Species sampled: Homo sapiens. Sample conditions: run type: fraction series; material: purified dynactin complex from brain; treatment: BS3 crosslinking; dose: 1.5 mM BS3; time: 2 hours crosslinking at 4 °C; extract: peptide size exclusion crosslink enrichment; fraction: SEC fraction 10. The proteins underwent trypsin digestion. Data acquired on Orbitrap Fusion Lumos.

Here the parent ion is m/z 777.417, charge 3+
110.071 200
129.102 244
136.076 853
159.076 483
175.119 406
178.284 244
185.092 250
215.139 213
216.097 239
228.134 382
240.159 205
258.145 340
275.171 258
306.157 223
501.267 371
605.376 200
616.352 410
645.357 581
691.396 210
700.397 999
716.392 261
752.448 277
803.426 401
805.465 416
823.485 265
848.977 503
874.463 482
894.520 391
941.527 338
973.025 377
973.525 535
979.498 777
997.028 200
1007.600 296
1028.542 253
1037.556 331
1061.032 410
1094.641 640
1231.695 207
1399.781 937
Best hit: SAVQTM(+15.99)SPIPAHSLAAFGLFLR
Confidence: 0.99
Explained intensity: 59%; Precursor neutral mass: 2329.229 Da; Order not fixed by the main ion series: S1-A2, T5-M6, P8-I9, P10-A11, G18-L21
Peak labels:
110.071  imm(H)
159.076  b2
175.119  y1
185.092  internal-SP
228.134  internal-VQ
258.145  b3
306.157  internal-PAH
605.376  y5
616.352  y11^2
691.396  y13-H2O^2
700.397  y13^2
752.448  y6
805.465  y15^2
823.485  y7
848.977  y16^2
894.520  y8
973.025  y18^2
973.525  y18^2 M+1
1007.600  y9
1028.542  y19-NH3^2
1094.641  y10
1231.695  y11
1399.781  y13